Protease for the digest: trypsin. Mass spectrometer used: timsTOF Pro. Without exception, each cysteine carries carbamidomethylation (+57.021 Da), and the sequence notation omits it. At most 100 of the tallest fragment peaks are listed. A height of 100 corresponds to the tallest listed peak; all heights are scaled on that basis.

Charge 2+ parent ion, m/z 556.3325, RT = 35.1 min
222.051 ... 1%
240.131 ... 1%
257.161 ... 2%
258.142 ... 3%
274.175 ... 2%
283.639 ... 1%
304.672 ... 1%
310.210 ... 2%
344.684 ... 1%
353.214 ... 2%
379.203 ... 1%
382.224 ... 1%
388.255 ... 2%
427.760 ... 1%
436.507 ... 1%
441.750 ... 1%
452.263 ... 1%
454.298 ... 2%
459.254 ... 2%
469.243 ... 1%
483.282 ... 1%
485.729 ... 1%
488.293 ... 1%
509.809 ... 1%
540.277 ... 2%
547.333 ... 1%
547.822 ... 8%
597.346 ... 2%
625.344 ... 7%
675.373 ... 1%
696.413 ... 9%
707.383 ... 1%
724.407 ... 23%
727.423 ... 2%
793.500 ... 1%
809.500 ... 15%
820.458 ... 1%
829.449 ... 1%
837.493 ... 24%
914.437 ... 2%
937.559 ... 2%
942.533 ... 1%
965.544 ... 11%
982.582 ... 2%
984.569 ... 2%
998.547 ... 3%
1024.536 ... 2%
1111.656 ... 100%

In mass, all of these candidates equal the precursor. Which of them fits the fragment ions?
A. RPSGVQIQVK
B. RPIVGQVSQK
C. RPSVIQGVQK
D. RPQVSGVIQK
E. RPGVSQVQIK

D, namely RPQVSGVIQK.

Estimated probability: 0.98
Peak assignments: y2-H2O (257.161), y2-NH3 (258.142), b3 (382.224), y3 (388.255), internal PQVSG (469.243), b9^2 (483.282), prec-H2O^2 (547.333), prec-NH3^2 (547.822), a6 (597.346), b6 (625.344), a7 (696.413), b7-NH3 (707.383), b7 (724.407), a8 (809.500), b8-NH3 (820.458), b8 (837.493), y9-H2O (937.559), b9 (965.544), prec (1111.656)